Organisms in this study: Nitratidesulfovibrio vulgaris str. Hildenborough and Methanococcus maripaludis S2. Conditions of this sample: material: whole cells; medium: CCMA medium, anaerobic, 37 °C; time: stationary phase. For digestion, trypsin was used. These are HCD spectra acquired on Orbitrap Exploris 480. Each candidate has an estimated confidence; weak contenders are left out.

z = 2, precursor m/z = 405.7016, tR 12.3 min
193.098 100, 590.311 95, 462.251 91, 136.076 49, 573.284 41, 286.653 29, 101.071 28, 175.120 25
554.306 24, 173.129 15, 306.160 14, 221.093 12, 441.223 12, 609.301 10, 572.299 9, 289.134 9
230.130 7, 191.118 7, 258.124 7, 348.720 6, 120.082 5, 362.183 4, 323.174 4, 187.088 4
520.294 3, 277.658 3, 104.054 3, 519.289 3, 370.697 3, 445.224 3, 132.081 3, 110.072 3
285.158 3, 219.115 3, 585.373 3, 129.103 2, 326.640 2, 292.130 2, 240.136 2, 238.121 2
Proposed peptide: GYQGVMR (95%)
Formula: C34H55N11O10S | Calculated monoisotopic mass: 809.3854 Da | Error: +4.0 ppm | Protein match: Large ribosomal subunit protein uL3 (rplC, Q72CI0) | Position in protein: 120-126 | Residues whose order the peaks leave open: G1-Y2, G4-V5
Peaks accounted for:
* 193.10 = a2
* 590.31 = y5
* 462.25 = y4
* 136.08 = Imm-Y
* 573.28 = y5-NH3
* 101.07 = Imm-Q
* 175.12 = y1
* 306.16 = y2
* 221.09 = b2
* 289.13 = y2-NH3
* 104.05 = Imm-M
* 445.22 = y4-NH3
* 285.16 = internal QGV
* 292.13 = internal YQ